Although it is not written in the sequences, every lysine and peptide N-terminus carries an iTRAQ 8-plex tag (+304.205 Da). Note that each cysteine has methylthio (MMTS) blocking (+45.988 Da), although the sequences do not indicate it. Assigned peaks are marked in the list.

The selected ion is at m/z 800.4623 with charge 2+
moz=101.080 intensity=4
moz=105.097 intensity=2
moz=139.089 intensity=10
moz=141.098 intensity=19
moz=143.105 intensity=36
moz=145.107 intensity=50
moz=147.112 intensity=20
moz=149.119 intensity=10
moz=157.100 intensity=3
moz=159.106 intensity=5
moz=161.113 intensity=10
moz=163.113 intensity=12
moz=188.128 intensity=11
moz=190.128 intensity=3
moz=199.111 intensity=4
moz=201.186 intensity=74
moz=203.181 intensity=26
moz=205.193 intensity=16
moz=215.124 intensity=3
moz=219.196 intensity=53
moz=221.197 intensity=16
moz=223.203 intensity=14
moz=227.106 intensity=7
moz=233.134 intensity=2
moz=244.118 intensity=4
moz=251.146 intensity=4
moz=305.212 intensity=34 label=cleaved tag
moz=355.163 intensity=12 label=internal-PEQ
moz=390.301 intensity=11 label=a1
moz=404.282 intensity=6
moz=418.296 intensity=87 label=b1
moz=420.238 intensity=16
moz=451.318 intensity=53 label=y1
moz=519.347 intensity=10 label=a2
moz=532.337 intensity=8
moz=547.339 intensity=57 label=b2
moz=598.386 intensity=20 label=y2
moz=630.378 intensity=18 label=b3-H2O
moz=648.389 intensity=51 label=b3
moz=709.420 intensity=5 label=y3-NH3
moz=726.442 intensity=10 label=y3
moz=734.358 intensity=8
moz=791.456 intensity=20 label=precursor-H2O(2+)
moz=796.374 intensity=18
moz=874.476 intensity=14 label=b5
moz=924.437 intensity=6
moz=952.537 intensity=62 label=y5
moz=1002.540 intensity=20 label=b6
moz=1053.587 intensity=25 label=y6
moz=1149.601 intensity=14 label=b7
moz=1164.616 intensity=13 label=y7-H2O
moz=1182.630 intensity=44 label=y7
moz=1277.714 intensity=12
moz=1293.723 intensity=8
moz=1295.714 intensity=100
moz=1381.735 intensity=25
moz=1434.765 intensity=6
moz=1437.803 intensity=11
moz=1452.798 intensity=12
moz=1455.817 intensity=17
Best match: IETPEQFK, near certain
Monoisotopic mass: 1598.9129 Da
Error: -1.8 ppm
Intensity explained: 46%
Cleavages seen: 6 of 7
Order taken from the database: P4-E5

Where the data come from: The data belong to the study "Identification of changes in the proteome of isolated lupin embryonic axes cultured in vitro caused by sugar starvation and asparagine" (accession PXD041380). Species listed for the study: Lupinus albus and Lupinus mutabilis. Sample conditions: material: embryonic axes; time: 96 h in vitro culture; medium: Heller medium. Cleaved with trypsin. Data were collected on Q Exactive.